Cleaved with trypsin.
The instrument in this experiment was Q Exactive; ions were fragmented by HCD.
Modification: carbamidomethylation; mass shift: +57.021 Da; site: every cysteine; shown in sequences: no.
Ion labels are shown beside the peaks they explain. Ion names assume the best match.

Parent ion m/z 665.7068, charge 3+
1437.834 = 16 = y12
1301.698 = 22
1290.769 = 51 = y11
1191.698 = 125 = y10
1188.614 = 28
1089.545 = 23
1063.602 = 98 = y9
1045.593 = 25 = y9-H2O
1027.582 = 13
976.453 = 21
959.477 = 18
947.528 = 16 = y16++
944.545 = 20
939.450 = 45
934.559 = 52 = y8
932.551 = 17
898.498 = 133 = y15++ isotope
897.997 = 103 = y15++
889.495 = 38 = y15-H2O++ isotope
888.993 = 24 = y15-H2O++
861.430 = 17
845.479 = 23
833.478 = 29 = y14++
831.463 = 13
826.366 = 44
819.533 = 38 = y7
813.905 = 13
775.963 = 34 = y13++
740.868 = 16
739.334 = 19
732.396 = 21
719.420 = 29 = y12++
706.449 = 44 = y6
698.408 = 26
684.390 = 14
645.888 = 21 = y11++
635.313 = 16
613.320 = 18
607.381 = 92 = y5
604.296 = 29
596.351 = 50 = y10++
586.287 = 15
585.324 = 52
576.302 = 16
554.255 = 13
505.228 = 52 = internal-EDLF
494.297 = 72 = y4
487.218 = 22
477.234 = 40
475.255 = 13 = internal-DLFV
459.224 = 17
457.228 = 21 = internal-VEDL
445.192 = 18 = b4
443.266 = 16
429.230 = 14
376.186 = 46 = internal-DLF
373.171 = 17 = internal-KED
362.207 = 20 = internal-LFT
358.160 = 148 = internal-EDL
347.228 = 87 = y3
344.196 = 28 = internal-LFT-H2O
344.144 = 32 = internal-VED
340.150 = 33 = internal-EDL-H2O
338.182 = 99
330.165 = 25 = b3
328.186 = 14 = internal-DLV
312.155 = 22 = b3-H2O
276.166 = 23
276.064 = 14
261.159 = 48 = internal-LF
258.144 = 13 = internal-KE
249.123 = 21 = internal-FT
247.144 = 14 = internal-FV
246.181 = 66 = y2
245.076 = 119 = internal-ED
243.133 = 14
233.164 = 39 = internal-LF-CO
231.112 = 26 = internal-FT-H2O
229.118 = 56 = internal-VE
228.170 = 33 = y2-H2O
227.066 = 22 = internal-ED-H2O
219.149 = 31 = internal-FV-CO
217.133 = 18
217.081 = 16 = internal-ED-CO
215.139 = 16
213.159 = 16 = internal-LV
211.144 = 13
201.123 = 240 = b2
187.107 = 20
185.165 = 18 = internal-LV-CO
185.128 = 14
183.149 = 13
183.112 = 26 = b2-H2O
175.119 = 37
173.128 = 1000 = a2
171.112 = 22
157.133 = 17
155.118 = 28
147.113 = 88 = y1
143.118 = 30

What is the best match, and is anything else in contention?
{"TVEDLFVKEDLVLFTVK": "almost certain"}
Likely also present: IAEGEIFQAVLSNATDYR [z=3] - 175.119 y1, 185.128 b2, 338.182 y2, 554.255 y4, 613.320 b6, 739.334 y6, 826.366 y7, 939.450 y8, 959.477 b9